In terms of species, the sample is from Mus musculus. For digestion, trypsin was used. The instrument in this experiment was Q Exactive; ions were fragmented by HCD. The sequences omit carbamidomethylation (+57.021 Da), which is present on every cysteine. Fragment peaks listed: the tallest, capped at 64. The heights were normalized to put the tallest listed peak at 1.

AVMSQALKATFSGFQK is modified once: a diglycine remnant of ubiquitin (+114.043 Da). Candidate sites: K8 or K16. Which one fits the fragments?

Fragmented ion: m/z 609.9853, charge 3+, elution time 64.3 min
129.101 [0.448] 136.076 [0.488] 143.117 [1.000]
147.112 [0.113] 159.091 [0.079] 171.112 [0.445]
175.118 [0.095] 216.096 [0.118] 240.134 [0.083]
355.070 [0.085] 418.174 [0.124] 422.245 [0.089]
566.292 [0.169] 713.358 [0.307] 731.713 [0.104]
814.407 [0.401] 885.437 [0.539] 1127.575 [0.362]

The site turns out to be K8: AVMSQALK[GG]ATFSGFQK. Ion(s) y6 at 713.358, y7 at 814.407 and y8 at 885.437: match for K8, no match for K16.

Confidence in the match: firm
Assignments:
| m/z | ion |
|---|---|
| 143.117 | a2 |
| 885.437 | y8 |
| 129.101 | y1-H2O |
| 171.112 | b2 |
| 814.407 | y7 |
| 1127.575 | y9 |
| 713.358 | y6 |
| 566.292 | y5 |
| 418.174 | internal MSQA |
| 216.096 | internal SQ |
| 147.112 | y1 |
| 422.245 | y3 |
| 240.134 | y4++ |